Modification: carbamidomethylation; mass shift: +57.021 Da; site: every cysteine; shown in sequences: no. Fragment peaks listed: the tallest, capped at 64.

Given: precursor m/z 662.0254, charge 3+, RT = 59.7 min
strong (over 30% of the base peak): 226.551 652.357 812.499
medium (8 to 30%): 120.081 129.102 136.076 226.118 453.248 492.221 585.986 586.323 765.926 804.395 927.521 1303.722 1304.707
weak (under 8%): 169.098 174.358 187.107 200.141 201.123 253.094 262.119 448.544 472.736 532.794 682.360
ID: LDPQGAVPAAHDPTGLIVGR (fairly confident, 90%)
Formula: C87H142N26O27; Calculated mass: 1983.0538 Da; Precursor error: +0.3 ppm; Share of listed intensity explained: 44%; Neutral mass: 1983.054 Da
Peak annotations: y8 = 812.499, y9 = 927.521, y10^2 = 532.794, y13 = 1303.722, y13^2 = 652.357, y16^2 = 765.926, y18^3 = 585.986, a2 = 201.123, internal-PQGAV = 453.248, internal-PAAHD = 492.221, y18^3+i = 586.323

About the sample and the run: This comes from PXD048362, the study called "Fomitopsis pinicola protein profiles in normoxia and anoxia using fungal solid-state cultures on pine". organism=Fomitopsis pinicola. Cleaved with trypsin. The peptides were measured on Orbitrap Exploris 480.